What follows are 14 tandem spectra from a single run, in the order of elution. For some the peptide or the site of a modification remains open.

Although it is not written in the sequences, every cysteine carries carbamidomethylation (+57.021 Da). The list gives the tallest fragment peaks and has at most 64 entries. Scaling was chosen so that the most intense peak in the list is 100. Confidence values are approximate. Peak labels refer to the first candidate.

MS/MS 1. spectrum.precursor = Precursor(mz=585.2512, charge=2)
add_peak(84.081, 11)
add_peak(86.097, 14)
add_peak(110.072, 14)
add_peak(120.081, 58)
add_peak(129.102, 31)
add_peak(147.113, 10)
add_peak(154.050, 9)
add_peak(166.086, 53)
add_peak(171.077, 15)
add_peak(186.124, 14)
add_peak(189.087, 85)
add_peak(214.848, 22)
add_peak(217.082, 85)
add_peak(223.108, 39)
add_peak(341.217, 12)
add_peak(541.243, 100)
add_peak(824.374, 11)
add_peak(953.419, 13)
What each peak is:
166.086: y1
223.108: y2
824.374: y7
953.419: y8
217.082: b2
189.087: a2
84.081: K-NH3 immonium
120.081: F immonium
Call: SEETKENEGF (prob. 85%); alternatively something unlisted (prob. 15%)

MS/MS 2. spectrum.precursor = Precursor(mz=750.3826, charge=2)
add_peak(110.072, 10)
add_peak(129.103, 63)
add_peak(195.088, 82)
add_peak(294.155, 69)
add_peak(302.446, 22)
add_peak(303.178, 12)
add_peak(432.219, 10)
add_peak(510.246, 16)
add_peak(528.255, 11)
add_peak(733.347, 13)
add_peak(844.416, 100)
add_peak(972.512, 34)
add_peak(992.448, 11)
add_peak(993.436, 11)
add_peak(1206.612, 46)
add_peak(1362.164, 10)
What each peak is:
303.178: y2
432.219: y3
844.416: y7
972.512: y8
1206.612: y10
195.088: b2
294.155: b3
528.255: b5
510.246: b5-H2O
110.072: H immonium
Call: GHVSFKPSLDQ(+0.98)QR (prob. 90%); alternatively GHVSFKPSLDQQ(+0.98)R (prob. 5%)
The doubt is over which residue is modified.

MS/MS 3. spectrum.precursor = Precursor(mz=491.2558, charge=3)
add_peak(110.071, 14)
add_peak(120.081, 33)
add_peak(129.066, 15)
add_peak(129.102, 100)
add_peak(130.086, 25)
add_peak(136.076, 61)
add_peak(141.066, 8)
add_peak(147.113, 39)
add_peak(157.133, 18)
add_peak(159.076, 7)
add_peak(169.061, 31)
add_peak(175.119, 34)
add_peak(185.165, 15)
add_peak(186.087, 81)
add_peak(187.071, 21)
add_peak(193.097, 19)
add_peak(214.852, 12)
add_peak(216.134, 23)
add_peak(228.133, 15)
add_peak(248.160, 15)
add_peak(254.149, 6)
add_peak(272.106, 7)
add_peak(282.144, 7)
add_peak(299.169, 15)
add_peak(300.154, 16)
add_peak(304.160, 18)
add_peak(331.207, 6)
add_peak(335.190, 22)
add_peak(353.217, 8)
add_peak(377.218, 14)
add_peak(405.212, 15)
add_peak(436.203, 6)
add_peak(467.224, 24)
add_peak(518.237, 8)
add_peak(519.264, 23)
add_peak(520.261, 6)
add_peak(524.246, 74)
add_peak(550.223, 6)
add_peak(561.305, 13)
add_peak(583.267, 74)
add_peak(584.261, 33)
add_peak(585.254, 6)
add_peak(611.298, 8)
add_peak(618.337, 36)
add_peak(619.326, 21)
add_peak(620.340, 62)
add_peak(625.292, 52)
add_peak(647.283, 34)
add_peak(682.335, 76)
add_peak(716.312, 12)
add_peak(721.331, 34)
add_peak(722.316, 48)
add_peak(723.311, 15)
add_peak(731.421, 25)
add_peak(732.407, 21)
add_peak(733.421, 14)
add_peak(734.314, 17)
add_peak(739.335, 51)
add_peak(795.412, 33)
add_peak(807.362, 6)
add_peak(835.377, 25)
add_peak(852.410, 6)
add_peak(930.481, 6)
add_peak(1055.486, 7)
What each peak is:
175.119: y1
304.160: y2
467.224: y3
524.246: y4
625.292: y5
739.335: y6
852.410: y7
216.134: b2
620.340: b6
733.421: b7
721.331: y6-H2O
722.316: y6-NH3
1055.486: y9-NH3
405.212: internal-AIGY
136.076: Y immonium
Call: SKAIGYLNTGYQ(+0.98)R (prob. 99%)

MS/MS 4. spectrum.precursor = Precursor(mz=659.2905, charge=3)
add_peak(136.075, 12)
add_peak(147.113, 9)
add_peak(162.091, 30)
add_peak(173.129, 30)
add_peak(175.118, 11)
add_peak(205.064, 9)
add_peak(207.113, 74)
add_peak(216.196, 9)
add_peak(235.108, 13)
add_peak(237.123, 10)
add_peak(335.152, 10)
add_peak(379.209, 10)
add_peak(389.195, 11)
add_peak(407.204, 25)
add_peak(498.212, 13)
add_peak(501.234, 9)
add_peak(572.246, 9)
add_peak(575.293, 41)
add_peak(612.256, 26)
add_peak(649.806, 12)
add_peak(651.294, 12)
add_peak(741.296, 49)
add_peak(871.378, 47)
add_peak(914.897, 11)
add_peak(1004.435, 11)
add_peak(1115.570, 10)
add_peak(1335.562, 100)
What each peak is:
175.118: y1
335.152: y2
498.212: y3
612.256: y4
741.296: y5
1335.562: y11
871.378: y15(2+)
914.897: y16(2+)
235.108: b2
207.113: a2
407.204: internal-PATH
136.075: Y immonium
Call: FSPATHPS(-18.01)EGLEENYCR (prob. 30%); alternatively FSPATHPSEGLE(-18.01)ENYCR (prob. 25%); alternatively FSPATHPSE(-18.01)GLEENYCR (prob. 25%); alternatively something unlisted (prob. 20%)
The doubt is over which residue is modified.

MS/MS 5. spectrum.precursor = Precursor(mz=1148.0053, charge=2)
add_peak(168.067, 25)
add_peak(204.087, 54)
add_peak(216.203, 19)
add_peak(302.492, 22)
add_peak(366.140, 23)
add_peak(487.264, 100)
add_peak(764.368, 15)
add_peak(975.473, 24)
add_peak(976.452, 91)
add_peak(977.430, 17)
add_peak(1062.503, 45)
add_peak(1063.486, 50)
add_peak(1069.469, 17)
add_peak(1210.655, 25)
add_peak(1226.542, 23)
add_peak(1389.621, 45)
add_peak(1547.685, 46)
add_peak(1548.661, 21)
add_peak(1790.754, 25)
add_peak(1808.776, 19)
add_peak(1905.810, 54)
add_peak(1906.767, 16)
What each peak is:
487.264: y4
764.368: y6
976.452: y8
1063.486: y9
1226.542: y10
1389.621: y11
1547.685: y13
1790.754: y15
1069.469: b9
1808.776: b15
1905.810: b16
Call: FNKN(+0.98)NEGTYYSPN(+0.98)YNPQSR (prob. 70%); alternatively FNKN(+0.98)NEGTYYSPNYN(+0.98)PQSR (prob. 10%); alternatively FNKNN(+0.98)EGTYYSPN(+0.98)YNPQSR (prob. 10%); alternatively FN(+0.98)KNNEGTYYSPN(+0.98)YNPQSR (prob. 5%)
The doubt is over which residue is modified.

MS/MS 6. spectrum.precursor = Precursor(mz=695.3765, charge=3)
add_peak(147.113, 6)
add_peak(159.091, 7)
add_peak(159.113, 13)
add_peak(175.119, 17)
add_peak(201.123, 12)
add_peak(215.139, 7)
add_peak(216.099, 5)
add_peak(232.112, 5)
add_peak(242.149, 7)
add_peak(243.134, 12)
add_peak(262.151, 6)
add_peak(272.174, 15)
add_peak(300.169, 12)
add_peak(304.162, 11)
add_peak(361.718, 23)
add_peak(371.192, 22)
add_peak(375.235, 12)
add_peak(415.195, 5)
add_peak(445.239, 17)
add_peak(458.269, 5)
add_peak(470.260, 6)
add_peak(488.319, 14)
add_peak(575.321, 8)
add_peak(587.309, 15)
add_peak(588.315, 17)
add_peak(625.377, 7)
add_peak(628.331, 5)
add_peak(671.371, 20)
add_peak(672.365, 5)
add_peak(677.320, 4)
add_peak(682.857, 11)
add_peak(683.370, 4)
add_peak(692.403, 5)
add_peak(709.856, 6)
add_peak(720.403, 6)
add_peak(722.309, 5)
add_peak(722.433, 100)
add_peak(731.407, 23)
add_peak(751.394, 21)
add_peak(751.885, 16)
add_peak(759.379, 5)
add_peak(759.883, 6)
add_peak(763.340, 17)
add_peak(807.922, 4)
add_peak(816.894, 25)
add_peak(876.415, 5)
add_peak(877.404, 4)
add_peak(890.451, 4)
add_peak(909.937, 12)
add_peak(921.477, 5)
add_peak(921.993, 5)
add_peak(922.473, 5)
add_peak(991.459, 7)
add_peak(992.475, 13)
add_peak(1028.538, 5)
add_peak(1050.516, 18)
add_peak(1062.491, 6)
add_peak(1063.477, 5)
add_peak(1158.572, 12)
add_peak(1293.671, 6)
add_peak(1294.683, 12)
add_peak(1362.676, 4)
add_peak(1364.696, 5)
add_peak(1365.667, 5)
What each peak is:
175.119: y1
262.151: y2
375.235: y3
488.319: y4
625.377: y5
722.433: y6
361.718: y6(2+)
575.321: y10(2+)
1293.671: y12
1364.696: y13
682.857: y13(2+)
751.394: y14(2+)
807.922: y15(2+)
243.134: b2
371.192: b3
470.260: b4
720.403: b6
1362.676: b13
215.139: a2
692.403: a6
201.123: internal-LS
216.099: internal-AGS
Call: LQ(+0.98)QVLHAGSGPCLPHLLSR (prob. 50%); alternatively LQQ(+0.98)VLHAGSGPCLPHLLSR (prob. 50%)
The doubt is over which residue is modified.

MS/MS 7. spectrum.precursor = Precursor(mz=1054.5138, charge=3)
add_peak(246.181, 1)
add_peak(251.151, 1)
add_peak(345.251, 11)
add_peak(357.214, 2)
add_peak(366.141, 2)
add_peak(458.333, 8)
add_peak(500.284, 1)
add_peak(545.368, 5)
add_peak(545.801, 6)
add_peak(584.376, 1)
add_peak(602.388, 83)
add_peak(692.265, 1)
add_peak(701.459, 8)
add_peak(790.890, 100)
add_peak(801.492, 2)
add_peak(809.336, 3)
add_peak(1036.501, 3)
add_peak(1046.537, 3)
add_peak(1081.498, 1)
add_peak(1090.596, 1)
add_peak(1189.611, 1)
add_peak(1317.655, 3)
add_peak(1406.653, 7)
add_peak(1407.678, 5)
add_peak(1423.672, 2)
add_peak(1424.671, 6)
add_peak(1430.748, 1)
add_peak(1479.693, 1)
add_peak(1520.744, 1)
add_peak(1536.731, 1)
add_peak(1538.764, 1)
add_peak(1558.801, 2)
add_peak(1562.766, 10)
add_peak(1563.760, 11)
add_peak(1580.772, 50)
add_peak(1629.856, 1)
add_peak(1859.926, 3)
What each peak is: -
Call: unknown

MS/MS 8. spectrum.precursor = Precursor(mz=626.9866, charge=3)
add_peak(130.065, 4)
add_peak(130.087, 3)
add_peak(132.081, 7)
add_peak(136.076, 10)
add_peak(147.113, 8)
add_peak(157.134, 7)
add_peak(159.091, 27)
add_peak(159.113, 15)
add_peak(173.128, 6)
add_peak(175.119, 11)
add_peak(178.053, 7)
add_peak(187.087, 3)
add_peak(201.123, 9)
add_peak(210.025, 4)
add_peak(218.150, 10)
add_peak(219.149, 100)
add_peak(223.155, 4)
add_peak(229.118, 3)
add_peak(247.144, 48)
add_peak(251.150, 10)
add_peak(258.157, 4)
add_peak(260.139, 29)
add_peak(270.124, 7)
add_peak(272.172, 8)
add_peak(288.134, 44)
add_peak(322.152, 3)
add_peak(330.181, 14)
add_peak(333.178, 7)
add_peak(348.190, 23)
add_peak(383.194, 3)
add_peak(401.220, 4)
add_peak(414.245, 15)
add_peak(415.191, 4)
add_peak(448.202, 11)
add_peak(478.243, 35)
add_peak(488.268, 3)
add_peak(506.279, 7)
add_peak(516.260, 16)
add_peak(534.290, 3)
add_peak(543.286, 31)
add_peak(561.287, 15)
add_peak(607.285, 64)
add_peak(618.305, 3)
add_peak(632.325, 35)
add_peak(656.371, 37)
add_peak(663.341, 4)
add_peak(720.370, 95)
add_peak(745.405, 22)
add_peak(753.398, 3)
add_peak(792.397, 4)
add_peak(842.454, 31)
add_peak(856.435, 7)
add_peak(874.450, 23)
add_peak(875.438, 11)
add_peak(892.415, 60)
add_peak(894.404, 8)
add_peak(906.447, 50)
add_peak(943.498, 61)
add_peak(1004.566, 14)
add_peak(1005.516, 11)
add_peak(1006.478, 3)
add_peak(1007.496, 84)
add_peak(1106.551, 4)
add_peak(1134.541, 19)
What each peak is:
147.113: y1
218.150: y2
333.178: y3
448.202: y4
561.287: y5
632.325: y6
745.405: y7
874.450: y8
663.341: b5
892.415: b7
1134.541: b9
130.087: y1-NH3
201.123: y2-NH3
856.435: y8-H2O
1106.551: a9
136.076: Y immonium
Call: YRITENDIQ(+0.98)IALDDAK (prob. 90%)

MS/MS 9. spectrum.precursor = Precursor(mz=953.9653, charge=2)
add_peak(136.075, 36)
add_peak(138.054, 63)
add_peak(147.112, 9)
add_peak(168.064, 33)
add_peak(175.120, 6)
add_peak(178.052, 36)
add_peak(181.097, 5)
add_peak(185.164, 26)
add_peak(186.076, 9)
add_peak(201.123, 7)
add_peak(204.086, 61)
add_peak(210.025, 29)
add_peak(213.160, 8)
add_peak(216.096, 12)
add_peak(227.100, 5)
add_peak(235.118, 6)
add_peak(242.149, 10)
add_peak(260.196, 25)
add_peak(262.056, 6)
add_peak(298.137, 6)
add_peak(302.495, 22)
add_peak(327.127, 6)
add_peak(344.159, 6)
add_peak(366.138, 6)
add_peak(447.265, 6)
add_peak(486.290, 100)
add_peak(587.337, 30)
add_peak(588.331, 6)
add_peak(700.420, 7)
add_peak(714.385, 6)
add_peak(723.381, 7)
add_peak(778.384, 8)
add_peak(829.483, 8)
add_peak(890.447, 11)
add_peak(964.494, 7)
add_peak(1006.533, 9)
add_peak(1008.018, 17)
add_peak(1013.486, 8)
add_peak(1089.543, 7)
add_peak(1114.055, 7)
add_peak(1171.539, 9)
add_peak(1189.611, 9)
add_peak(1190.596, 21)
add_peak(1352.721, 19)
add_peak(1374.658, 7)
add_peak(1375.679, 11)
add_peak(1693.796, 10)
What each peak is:
147.112: y1
260.196: y2
486.290: y4
587.337: y5
700.420: y6
1089.543: y9
1190.596: y10
1375.679: y12
1693.796: y15
213.160: b2
185.164: a2
Call: VIGNM(+15.99)GQTMEQ(+0.98)LTPELK at M+1 (prob. 65%); alternatively VIGN(+0.98)M(+15.99)GQTMEQ(+0.98)LTPELK (prob. 20%); alternatively something unlisted (prob. 15%)
Deamidation and a 13C precursor both add about 1 Da.

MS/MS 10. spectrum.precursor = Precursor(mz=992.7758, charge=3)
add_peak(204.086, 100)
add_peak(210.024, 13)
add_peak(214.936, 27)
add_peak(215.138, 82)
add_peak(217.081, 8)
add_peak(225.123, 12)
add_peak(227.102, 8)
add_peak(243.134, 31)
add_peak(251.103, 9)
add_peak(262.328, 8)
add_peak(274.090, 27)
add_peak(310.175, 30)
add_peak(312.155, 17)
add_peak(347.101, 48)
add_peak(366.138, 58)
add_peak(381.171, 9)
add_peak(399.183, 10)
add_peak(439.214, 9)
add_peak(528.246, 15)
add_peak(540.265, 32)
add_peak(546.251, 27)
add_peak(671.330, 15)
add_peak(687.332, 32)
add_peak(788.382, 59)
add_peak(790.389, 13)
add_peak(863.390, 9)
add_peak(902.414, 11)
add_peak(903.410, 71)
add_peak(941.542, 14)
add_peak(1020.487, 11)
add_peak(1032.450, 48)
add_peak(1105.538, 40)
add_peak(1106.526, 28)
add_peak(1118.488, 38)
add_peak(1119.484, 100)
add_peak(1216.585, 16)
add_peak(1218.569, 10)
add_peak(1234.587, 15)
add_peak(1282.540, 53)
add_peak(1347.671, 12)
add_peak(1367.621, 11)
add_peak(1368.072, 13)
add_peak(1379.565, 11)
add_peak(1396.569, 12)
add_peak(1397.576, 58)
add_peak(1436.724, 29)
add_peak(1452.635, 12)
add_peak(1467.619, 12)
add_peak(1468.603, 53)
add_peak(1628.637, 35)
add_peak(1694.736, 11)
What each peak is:
310.175: y2
439.214: y3
540.265: y4
687.332: y5
788.382: y6
903.410: y7
1032.450: y8
1119.484: y9
1282.540: y10
1397.576: y11
1468.603: y12
1628.637: y13
243.134: b2
1105.538: b10
1234.587: b11
1347.671: b12
1379.565: y11-H2O
225.123: b2-H2O
312.155: b3-H2O
399.183: b4-H2O
546.251: b5-H2O
1216.585: b11-H2O
215.138: a2
217.081: internal-SE
251.103: internal-YS
347.101: internal-CAD
Call: ELSSFIDKGQELCADYSEN(+0.98)TFTEYK at M+1 (prob. 90%)

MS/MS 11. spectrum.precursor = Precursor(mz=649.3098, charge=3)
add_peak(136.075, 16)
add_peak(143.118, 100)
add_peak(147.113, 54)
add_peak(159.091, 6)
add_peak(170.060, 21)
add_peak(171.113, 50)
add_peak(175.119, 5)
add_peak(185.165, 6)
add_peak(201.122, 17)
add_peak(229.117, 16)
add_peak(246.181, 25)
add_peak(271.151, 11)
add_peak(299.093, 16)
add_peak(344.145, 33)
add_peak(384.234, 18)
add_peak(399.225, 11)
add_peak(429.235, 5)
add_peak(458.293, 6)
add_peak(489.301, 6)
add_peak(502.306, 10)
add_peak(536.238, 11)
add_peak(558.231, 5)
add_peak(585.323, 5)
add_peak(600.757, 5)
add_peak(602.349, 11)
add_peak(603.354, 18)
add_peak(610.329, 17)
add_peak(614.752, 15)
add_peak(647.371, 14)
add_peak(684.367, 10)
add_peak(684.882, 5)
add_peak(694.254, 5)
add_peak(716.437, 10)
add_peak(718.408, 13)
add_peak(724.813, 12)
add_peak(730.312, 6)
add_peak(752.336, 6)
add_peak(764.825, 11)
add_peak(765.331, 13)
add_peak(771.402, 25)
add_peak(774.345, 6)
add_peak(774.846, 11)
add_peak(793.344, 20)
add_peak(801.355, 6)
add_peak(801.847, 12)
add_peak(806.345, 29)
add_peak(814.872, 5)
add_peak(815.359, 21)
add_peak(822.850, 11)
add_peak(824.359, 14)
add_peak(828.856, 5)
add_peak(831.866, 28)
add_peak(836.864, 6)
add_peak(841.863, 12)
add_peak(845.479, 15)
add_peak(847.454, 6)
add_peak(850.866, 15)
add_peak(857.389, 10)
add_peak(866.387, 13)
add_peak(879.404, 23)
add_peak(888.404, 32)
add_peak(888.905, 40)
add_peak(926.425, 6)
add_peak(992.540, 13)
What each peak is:
147.113: y1
246.181: y2
489.301: y5
647.371: y7
718.408: y8
847.454: y9
724.813: y14(2+)
774.345: y15(2+)
831.866: y16(2+)
888.404: y17(2+)
171.113: b2
399.225: b4
201.122: y4-NH3(2+)
822.850: y16-H2O(2+)
879.404: y17-H2O(2+)
143.118: a2
229.117: internal-LD
774.846: y15(2+)+i
888.905: y17(2+)+i
Call: AVLDVFEEGTEASAATAVK plus a potassium ion in place of a proton (+37.956 Da), site not determined (prob. 90%)

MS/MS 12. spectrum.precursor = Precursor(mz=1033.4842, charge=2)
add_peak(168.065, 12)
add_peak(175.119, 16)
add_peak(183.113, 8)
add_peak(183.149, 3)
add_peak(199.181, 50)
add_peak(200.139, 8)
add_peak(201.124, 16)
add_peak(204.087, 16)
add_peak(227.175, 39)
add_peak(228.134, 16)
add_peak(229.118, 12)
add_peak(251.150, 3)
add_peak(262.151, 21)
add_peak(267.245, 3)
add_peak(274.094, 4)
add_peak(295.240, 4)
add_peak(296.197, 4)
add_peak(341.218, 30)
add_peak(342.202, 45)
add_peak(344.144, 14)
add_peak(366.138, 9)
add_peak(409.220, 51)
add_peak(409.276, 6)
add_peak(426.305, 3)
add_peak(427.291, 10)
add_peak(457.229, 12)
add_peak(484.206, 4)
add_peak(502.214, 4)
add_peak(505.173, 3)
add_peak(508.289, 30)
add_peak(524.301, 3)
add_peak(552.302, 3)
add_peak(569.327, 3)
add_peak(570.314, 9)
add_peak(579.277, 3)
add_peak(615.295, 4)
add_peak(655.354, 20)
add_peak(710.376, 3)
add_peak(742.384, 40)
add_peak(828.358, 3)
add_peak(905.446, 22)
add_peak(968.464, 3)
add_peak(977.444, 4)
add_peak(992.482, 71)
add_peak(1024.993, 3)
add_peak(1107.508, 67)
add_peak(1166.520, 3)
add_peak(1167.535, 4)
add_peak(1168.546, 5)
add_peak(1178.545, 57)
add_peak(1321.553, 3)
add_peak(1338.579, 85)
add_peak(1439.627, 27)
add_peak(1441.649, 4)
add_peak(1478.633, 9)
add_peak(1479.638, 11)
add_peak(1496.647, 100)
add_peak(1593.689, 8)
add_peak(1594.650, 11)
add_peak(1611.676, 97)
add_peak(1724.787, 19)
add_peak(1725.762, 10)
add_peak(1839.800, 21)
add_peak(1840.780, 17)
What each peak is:
175.119: y1
262.151: y2
409.220: y3
508.289: y4
655.354: y5
742.384: y6
905.446: y7
992.482: y8
1107.508: y9
1178.545: y10
1338.579: y11
1439.627: y12
1496.647: y13
1611.676: y14
1839.800: y16
227.175: b2
342.202: b3
570.314: b5
1321.553: y11-NH3
1478.633: y13-H2O
1594.650: y14-NH3
552.302: b5-H2O
710.376: b7-H2O
199.181: a2
201.124: internal-LN(+0.98)-CO
229.118: internal-LN(+0.98)
344.144: internal-N(+0.98)LD
457.229: internal-LN(+0.98)LD
1479.638: y13-H2O+i
Call: LLN(+0.98)LDGTCADSYSFVFSR (prob. 95%)

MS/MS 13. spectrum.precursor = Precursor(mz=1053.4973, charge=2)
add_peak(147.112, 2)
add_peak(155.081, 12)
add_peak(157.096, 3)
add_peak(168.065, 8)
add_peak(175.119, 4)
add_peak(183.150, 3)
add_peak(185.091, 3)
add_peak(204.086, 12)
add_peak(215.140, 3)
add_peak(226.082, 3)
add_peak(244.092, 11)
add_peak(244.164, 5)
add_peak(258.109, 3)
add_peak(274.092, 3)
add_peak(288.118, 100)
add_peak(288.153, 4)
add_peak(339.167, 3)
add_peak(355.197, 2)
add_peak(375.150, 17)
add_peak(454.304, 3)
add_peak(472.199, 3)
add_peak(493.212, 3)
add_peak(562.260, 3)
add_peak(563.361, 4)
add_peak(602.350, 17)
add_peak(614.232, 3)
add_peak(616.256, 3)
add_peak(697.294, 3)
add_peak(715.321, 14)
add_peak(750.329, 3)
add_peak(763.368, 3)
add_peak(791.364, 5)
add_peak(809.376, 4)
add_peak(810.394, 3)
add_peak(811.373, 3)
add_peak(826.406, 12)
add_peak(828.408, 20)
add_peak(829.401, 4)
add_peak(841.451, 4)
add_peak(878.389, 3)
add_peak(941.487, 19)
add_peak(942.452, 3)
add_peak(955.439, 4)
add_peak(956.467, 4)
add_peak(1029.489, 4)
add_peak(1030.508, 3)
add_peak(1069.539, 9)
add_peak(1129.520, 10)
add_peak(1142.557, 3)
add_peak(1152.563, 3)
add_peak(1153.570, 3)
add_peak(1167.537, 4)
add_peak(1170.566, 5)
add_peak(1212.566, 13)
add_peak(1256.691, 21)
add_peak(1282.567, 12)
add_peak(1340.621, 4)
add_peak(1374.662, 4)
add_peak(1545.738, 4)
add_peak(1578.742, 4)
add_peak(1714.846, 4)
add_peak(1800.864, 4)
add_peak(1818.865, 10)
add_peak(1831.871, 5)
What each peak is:
288.118: y3
375.150: y4
616.256: b5
715.321: b6
828.408: b7
941.487: b8
1069.539: b9
1818.865: b16
810.394: b7-H2O
811.373: b7-NH3
1153.570: b10-NH3
1800.864: b16-H2O
155.081: internal-PG
157.096: internal-SP-CO
185.091: internal-SP
244.092: internal-DQ
258.109: internal-QE
454.304: internal-VLLQ
472.199: internal-DQEV
Call: DKDQEVLLQTFLDDASPGD (prob. 90%)

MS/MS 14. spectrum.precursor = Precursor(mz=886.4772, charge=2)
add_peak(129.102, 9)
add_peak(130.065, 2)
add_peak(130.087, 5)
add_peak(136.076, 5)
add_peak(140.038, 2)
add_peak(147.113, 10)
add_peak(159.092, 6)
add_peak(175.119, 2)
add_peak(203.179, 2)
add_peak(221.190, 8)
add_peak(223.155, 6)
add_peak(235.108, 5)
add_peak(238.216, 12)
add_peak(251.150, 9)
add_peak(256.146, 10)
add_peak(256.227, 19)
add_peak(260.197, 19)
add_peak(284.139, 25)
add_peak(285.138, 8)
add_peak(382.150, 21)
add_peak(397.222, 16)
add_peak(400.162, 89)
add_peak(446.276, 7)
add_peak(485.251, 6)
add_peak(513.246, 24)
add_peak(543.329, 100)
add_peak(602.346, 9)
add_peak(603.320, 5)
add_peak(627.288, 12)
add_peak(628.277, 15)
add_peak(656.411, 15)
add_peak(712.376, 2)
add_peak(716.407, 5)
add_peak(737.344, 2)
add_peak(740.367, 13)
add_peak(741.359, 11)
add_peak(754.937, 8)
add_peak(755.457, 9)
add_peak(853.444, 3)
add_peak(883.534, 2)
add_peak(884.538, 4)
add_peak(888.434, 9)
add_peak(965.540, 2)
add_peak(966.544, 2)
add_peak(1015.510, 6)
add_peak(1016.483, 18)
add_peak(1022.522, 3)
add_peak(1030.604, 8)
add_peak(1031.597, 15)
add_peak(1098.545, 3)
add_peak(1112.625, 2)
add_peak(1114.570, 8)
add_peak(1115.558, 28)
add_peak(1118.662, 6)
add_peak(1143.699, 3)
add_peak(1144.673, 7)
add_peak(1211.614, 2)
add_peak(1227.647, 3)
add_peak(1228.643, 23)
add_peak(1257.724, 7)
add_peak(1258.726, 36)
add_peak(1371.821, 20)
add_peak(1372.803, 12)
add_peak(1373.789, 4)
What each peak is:
147.113: y1
260.197: y2
446.276: y3
543.329: y4
656.411: y5
883.534: y7
1030.604: y8
1143.699: y9
1258.726: y10
1371.821: y11
754.937: y12(2+)
400.162: b3
513.246: b4
628.277: b5
741.359: b6
888.434: b7
1016.483: b8
1115.558: b9
1228.643: b10
129.102: y1-H2O
130.087: y1-NH3
382.150: b3-H2O
1098.545: b9-NH3
1211.614: b10-NH3
235.108: a2
485.251: a4
223.155: internal-HI-CO
251.150: internal-HI
256.146: internal-PW-CO
284.139: internal-PW
397.222: internal-LPW
159.092: W immonium
884.538: y7+i
Call: DFHIN(+0.98)LFQVLPWLK at M+1 (prob. 75%); alternatively DFHINLFQ(+0.98)VLPWLK at M+1 (prob. 15%)

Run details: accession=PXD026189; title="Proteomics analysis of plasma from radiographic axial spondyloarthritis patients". Sample origin: Homo sapiens. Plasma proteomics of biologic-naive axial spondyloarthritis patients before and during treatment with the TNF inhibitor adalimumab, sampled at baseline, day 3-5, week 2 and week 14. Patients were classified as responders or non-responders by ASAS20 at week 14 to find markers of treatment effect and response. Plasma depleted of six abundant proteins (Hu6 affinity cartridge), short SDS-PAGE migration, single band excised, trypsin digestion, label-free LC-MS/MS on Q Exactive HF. Recorded for this sample: material: depleted plasma; treatment: adalimumab; clinical group: axial spondyloarthritis, non-responder. Protease for the digest: trypsin. MS instrument: Q Exactive HF.